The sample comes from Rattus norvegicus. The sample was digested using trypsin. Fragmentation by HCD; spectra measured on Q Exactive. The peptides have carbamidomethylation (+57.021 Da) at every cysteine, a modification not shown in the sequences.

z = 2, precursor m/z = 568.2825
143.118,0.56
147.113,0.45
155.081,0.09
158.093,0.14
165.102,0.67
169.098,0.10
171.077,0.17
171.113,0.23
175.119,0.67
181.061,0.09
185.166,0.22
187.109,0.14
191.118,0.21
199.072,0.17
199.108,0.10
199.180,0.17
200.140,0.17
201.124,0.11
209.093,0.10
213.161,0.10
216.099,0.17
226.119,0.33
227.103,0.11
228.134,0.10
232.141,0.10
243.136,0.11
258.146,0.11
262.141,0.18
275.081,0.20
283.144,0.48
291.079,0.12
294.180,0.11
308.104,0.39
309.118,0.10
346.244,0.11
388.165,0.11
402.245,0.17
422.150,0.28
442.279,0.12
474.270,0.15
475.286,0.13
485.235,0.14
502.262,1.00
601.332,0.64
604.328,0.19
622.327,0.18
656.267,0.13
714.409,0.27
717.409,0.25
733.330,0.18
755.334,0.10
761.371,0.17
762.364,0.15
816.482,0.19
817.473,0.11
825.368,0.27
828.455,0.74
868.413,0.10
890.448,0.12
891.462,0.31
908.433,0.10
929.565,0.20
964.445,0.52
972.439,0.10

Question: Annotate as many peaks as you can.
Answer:
- y1-NH3, 158.093
- y1, 175.119
- b2, 308.104
- internal CNI, 388.165
- b3, 422.150
- y4-NH3, 485.235
- y4, 502.262
- y5, 601.332
- y6, 714.409
- y7, 828.455

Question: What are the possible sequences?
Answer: FCNIVPTER (almost certain)

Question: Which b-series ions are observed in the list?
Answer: b2 and b3.

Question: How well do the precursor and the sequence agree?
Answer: Calculated m/z 568.2819 implies an error of +1.1 ppm.

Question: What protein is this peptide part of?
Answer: Hepatocyte growth factor activator serine protease (Hgfac, F7ELL4), residues 312 to 320.

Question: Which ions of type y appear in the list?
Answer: y1, y4, y5, y6 and y7.